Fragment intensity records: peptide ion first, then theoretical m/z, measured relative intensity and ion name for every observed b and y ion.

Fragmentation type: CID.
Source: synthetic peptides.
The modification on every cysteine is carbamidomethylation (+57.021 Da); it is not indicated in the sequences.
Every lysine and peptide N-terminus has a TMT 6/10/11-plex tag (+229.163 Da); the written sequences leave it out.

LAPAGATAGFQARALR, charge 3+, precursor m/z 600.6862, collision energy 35
693.88 10000 (y14++), 729.40 7900 (y15++),
813.47 4299 (b15++), 414.29 3601 (b2),
343.25 2700 (b1), 586.38 2700 (y5),
756.93 2500 (b14++), 639.40 2000 (b5),
710.44 1899 (b6), 721.41 1700 (b13++),
582.38 1300 (b4), 359.24 700 (y3),
811.49 700 (b7), 939.55 600 (b9),
609.84 500 (y12++), 175.12 400 (y1),
495.29 400 (y9++), 581.33 400 (y11++),
882.52 400 (b8), 459.77 300 (y8++),
545.81 300 (y10++), 645.36 300 (y13++),
918.53 300 (y8), 288.20 200 (y2),
357.72 200 (y6++), 431.26 200 (y7++),
714.44 200 (y6), 511.34 100 (b3),
515.34 100 (y4), 861.51 100 (y7),
1086.61 100 (b10), 1214.67 100 (b11)

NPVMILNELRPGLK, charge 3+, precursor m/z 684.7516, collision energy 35
855.02 10000 (y13++), 643.43 5400 (y4),
456.81 3999 (y6++), 344.21 2300 (b1),
912.62 1899 (y6), 705.41 1700 (b10++),
784.46 1400 (b5), 1140.63 1400 (b8),
671.37 1200 (b4), 756.96 1000 (y11++),
897.54 800 (b6), 376.28 700 (y1),
540.33 700 (b3), 634.90 600 (y9++),
782.45 600 (b12++), 838.99 500 (b13++),
322.22 400 (y4++), 691.44 400 (y10++),
806.49 400 (y12++), 1011.59 400 (b7),
441.27 300 (b2), 489.36 300 (y2),
546.38 300 (y3), 578.36 300 (y8++),
400.27 200 (y5++), 521.33 200 (y7++),
799.54 200 (y5), 1155.70 200 (y8),
1253.71 200 (b9), 1268.79 200 (y9),
1041.66 100 (y7), 1381.87 100 (y10),
1409.81 100 (b10)

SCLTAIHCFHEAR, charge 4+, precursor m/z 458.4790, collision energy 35
570.77 10000 (y9++), 621.30 7900 (y10++),
478.71 5698 (y7++), 477.23 4700 (b2),
535.25 3101 (y8++), 414.53 3000 (y10+++),
590.32 2300 (b3), 380.85 1700 (y9+++),
357.17 1600 (y8+++), 319.48 1200 (y7+++),
410.18 1100 (y6++), 762.40 1100 (b5),
246.16 1000 (y2), 375.20 1000 (y3),
486.24 700 (b10+++), 512.26 700 (y4),
691.36 700 (b4), 819.36 700 (y6),
529.25 600 (b11+++), 552.93 600 (b12+++),
659.33 500 (y5), 506.78 400 (b7++),
660.33 400 (b9++), 175.12 200 (y1),
256.63 200 (y4++), 586.79 200 (b8++),
677.84 200 (y11++), 875.49 200 (b6),
317.20 100 (b1), 330.17 100 (y5++),
956.42 100 (y7)

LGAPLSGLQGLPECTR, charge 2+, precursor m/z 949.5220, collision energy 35
1427.73 10000 (y13), 1236.75 6401 (b11),
662.29 6099 (y5), 471.31 5298 (b3),
1555.79 3601 (y15), 832.40 3000 (y7),
400.28 2900 (b2), 1217.59 2600 (y11),
1130.56 2300 (y10), 1066.65 2200 (b9),
1123.67 2000 (b10), 343.25 1700 (b1),
681.45 1600 (b5), 768.48 1500 (b6),
825.50 1200 (b7), 436.20 1000 (y3),
1462.85 1000 (b13), 938.59 900 (b8),
1073.54 900 (y9), 960.46 800 (y8),
775.38 700 (y6), 1498.77 700 (y14),
568.37 500 (b4), 1330.68 500 (y12),
714.37 400 (y13++), 1723.93 400 (b15),
565.24 300 (y4), 749.89 300 (y14++),
537.27 100 (y9++), 1333.80 100 (b12),
1622.88 100 (b14)

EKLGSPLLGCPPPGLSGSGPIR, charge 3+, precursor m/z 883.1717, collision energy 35
1134.63 10000 (y12), 567.82 9302 (y12++),
757.44 7798 (b10++), 648.92 4299 (b8++),
519.29 3301 (y11++), 592.38 3201 (b7++),
1037.57 3101 (y11), 1513.88 2700 (b10),
677.43 2300 (b9++), 940.52 2300 (y10),
1351.68 2100 (y14), 1353.85 1400 (b9),
673.36 900 (y7), 973.61 900 (b5),
470.76 700 (y10++), 487.31 700 (b5++),
1296.83 700 (b8), 805.97 600 (b11++),
843.47 600 (y9), 1237.20 600 (b21++),
1294.66 600 (y13), 829.55 500 (b3),
1145.15 500 (y21++), 1183.75 500 (b7),
1464.76 500 (y15), 359.21 400 (b1),
586.33 400 (y6), 837.95 400 (y17++),
854.50 400 (b12++), 415.28 300 (b3++),
535.83 300 (b6++), 647.83 300 (y13++),
786.45 300 (y8), 442.28 200 (y4),
443.79 200 (b4++), 716.47 200 (b2),
1031.59 200 (b16++), 1103.62 200 (b18++),
529.31 100 (y5), 732.89 100 (y15++),
886.58 100 (b4), 931.53 100 (b14++),
988.08 100 (b15++), 1132.13 100 (b19++),
1674.90 100 (y17)